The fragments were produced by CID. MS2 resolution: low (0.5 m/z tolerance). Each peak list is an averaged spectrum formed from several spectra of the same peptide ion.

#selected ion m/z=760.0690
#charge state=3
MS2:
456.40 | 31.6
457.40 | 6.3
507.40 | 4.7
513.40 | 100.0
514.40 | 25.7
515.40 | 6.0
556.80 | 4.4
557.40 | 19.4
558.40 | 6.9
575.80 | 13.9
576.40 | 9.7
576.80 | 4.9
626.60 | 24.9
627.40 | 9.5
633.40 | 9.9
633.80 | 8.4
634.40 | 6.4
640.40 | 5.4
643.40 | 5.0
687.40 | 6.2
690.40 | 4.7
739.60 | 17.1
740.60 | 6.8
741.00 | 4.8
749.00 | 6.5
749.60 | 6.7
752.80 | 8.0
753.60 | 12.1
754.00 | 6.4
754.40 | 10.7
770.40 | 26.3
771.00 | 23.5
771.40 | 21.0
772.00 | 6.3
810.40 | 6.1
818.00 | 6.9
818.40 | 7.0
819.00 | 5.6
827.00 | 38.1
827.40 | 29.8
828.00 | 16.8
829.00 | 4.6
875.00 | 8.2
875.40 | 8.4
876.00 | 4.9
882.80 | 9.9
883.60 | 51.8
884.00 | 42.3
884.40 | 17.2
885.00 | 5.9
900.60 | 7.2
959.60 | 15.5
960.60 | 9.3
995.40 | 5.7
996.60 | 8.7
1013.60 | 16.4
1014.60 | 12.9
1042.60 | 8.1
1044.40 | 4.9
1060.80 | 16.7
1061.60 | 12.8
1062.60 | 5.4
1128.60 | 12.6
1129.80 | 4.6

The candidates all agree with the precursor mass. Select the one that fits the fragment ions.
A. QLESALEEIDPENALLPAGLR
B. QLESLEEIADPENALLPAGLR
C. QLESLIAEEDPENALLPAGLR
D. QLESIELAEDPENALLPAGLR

A fits best. b and y ions matched to peaks: 13 for A, 9 for B, 9 for C and 9 for D.

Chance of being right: 99%
Peak assignments:
mz,ion
513.40,y5
514.40,y5 isotope
575.80,y11^2+
626.60,y6
627.40,y6 isotope
633.40,y12^2+
739.60,y7
740.60,y7 isotope
770.40,b14^2+
818.00,b15-18^2+
827.00,b15^2+
883.60,b16^2+
900.60,b8
1013.60,b9
1014.60,b9 isotope
1128.60,b10